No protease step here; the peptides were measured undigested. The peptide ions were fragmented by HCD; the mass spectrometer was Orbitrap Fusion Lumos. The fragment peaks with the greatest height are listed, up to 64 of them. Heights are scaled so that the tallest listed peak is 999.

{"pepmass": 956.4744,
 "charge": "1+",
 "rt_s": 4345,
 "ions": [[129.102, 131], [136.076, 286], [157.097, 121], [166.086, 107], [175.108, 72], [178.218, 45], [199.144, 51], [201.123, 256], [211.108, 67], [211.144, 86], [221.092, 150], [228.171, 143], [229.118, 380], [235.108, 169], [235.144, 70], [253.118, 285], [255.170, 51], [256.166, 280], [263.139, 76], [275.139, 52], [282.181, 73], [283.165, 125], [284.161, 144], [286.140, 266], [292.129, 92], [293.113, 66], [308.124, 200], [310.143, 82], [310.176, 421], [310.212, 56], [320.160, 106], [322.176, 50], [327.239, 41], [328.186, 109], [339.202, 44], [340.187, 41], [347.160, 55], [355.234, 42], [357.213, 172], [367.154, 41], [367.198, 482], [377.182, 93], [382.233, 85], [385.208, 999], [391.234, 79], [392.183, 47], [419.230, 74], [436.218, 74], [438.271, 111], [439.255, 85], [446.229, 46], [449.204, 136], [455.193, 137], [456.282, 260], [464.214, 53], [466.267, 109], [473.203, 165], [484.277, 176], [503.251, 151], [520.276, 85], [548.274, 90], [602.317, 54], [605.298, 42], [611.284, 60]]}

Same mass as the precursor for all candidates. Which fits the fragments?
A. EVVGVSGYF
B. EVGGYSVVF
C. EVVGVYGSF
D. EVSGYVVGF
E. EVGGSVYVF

The peptide is EVVGVYGSF (C). b and y ions matched to peaks: 6 for A, 3 for B, 8 for C, 3 for D and 3 for E.

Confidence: very strong
Assigned peaks:
385.208	b4
367.198	b4-H2O
229.118	b2
136.076	imm(Y)
253.118	y2
256.166	internal VVG
456.282	a5
201.123	a2
308.124	internal YGS
484.277	b5
357.213	a4
235.108	y2-H2O
473.203	y4
221.092	internal YG
455.193	y4-H2O
129.102	internal VG-CO
157.097	internal VG
466.267	b5-H2O
328.186	b3
166.086	y1
320.160	internal GVY
377.182	internal GVYG
292.129	y3-H2O
310.143	y3
263.139	internal VY
419.230	internal VGVY
235.144	internal VY-CO
611.284	y6-H2O
199.144	internal VV
355.234	internal VVGV